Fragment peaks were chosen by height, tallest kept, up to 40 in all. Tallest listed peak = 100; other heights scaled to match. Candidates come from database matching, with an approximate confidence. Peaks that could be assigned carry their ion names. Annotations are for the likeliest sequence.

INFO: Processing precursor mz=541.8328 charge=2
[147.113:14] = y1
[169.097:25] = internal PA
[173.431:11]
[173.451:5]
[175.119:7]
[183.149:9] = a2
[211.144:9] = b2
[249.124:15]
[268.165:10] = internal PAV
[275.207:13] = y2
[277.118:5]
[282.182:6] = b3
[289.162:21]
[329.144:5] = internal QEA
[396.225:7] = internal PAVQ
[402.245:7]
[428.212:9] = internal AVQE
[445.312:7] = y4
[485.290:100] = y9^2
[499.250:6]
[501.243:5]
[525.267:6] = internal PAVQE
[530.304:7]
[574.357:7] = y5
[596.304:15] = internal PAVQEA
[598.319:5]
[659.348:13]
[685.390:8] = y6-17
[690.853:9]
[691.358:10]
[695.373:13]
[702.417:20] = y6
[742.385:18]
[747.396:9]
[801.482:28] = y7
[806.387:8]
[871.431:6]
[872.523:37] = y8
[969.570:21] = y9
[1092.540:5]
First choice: IPAVQEAVKK
Match probability: 99%
PTMs: none
Monoisotopic mass: 1081.6495 Da
Matched intensity: 66%
Protein: Chaperone protein DnaK (dnaK, Q182E8)
Position in protein: 318-327
Precursor neutral mass: 1081.651 Da

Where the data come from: The sample is from Clostridioides difficile 630. Digested with trypsin. Spectra were acquired by HCD fragmentation; the instrument was Orbitrap Fusion.